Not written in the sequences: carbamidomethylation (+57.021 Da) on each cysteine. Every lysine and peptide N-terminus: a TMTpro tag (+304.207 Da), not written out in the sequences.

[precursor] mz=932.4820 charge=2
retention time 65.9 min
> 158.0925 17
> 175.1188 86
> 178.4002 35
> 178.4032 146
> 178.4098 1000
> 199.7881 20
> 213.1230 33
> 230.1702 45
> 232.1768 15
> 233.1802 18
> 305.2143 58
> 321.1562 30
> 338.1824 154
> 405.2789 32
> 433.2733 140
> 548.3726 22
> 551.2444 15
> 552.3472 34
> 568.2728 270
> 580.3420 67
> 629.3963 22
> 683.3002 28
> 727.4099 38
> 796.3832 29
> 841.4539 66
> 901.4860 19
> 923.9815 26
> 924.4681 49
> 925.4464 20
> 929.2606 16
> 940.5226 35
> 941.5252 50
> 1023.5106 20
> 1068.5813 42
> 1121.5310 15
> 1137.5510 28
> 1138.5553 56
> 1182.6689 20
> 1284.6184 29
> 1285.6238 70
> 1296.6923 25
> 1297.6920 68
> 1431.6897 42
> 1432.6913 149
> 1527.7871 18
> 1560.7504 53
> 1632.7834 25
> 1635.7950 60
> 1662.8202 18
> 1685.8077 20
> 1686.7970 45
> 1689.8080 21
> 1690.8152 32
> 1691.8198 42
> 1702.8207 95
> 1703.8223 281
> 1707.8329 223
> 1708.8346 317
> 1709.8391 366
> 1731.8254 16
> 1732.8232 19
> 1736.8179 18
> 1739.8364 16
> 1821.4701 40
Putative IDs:
- QFFNVQLDTEYR [99%]
Molecular formula: C79[13C]7H127N19[15N]2O25; Precursor mass error: +0.4 ppm; Intensity explained: 26%; Cleavages seen: 10 of 11; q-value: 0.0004; Protein: StAR-related lipid transfer protein 7, mitochondrial (STARD7, Q9NQZ5); Protein's organism: Homo sapiens; Order taken from the database: T9-E10
Peak assignments:
175.1188	y1
338.1824	y2
568.2728	y4
683.3002	y5
796.3832	y6
1023.5106	y8
1137.5510	y9
1284.6184	y10
1431.6897	y11
433.2733	b1
580.3420	b2
727.4099	b3
841.4539	b4
940.5226	b5
1068.5813	b6
1296.6923	b8
158.0925	y1-NH3
321.1562	y2-NH3
551.2444	y4-NH3
405.2789	a1
552.3472	a2
305.2143	tag ion

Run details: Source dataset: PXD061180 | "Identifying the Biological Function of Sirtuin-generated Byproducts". The sample comes from Homo sapiens. Experimental condition: strain: HCT116; material: cell lysate; extract: soluble fraction after 48-58 °C heat gradient; multiplexed treatments: water control, O-acetyl-ADP-ribose, ADP-ribose, nicotinamide, NAD, AMP (1 mM each). Protease used: trypsin. The measurements used Orbitrap Fusion Lumos as the mass spectrometer and HCD for fragmentation.